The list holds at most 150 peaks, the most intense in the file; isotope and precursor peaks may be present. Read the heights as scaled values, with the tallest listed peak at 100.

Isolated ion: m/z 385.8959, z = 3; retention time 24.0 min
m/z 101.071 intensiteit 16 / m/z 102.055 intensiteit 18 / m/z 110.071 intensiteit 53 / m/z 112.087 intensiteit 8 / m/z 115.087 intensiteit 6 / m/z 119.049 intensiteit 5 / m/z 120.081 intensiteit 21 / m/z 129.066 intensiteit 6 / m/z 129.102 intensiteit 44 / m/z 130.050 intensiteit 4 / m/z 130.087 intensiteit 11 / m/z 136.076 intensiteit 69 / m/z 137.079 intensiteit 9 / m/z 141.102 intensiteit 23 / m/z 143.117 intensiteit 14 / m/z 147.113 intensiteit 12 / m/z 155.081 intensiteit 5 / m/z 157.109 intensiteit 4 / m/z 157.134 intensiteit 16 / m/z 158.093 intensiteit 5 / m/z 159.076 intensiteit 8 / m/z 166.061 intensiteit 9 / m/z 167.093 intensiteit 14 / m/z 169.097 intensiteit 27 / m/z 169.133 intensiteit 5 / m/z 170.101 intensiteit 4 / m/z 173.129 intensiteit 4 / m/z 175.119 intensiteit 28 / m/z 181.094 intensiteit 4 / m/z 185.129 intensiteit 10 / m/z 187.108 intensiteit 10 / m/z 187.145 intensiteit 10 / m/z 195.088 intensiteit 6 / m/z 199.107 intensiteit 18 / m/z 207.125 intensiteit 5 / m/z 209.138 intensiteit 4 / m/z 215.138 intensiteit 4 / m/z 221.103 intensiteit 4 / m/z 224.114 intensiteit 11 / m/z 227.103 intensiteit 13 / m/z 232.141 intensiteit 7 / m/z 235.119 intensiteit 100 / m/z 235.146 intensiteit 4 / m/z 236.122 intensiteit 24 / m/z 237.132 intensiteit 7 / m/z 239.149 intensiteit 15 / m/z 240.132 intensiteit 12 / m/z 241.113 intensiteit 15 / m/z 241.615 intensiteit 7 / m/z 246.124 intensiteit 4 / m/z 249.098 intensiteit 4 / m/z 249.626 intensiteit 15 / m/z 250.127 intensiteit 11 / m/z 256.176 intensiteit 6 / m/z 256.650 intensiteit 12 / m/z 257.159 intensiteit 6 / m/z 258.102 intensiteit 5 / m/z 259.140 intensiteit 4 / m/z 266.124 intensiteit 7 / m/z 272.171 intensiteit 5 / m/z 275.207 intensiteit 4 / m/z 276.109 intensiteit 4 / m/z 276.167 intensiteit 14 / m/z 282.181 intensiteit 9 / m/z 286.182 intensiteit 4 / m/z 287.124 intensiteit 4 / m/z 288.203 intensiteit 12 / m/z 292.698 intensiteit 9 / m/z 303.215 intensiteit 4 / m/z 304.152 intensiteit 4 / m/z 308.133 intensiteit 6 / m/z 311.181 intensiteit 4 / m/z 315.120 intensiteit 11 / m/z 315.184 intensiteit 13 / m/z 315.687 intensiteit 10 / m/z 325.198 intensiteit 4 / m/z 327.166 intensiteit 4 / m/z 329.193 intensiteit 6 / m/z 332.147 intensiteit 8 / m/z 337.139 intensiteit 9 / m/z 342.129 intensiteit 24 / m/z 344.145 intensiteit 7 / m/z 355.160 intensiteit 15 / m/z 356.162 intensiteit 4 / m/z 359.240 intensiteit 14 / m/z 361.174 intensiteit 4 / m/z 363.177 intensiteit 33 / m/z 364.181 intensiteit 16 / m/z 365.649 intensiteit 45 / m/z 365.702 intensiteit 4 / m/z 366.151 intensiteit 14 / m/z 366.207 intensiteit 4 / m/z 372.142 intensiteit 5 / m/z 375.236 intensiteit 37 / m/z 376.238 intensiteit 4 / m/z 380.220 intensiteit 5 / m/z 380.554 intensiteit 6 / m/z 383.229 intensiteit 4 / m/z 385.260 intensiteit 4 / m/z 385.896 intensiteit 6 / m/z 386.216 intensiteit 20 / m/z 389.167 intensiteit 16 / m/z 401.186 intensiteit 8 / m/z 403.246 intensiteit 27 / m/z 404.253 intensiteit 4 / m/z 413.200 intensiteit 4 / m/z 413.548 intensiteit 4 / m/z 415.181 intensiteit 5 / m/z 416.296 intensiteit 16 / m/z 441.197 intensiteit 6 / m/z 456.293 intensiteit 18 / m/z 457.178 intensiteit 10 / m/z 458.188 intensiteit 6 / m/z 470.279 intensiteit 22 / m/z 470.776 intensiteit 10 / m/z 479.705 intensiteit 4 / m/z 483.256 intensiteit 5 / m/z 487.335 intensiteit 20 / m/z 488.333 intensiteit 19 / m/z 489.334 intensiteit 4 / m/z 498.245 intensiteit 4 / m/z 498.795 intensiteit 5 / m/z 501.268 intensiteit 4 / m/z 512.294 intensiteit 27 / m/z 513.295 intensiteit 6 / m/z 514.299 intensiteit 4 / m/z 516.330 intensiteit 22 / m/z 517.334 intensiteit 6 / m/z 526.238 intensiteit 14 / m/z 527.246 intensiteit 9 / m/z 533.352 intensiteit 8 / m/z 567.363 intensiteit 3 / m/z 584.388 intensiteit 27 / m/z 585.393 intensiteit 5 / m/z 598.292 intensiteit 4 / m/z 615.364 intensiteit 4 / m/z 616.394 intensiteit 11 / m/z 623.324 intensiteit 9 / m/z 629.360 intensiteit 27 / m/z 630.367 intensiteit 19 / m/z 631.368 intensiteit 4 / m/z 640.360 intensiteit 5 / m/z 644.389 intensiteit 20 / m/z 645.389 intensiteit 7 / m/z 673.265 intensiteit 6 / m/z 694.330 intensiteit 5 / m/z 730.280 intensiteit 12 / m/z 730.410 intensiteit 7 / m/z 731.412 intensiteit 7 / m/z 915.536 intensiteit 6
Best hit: RVFLQHVTR
Probability: 0.99
PTMs: none
Matched intensity: 24%
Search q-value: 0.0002
Precursor neutral mass: 1154.666 Da
Order taken from the database: R1-V2
Peak identities: 175.12 is y1, 276.17 is y2, 375.24 is y3, 512.29 is y4, 256.65 is y4++, 640.36 is y5, 256.18 is b2, 403.25 is b3, 516.33 is b4, 644.39 is b5, 157.11 is y1-H2O, 158.09 is y1-NH3, 259.14 is y2-NH3, 623.32 is y5-NH3, 239.15 is b2-NH3, 120.08 is b2-NH3++, 488.33 is a4, 616.39 is a5, 380.22 is p-NH3+++, 385.90 is p+++, 101.07 is Imm-Q, 110.07 is Imm-H, 112.09 is Imm-R-NH3, 376.24 is y3 iso1, 380.55 is p-NH3+++ iso1, 404.25 is b3 iso1, 489.33 is a4 iso1, 513.30 is y4 iso1, 517.33 is b4 iso1, 645.39 is b5 iso1

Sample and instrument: Sample species: Equus caballus. The sample: material: embryo (conceptus). Enzymatic digestion was performed using trypsin. These are HCD spectra acquired on Q Exactive HF.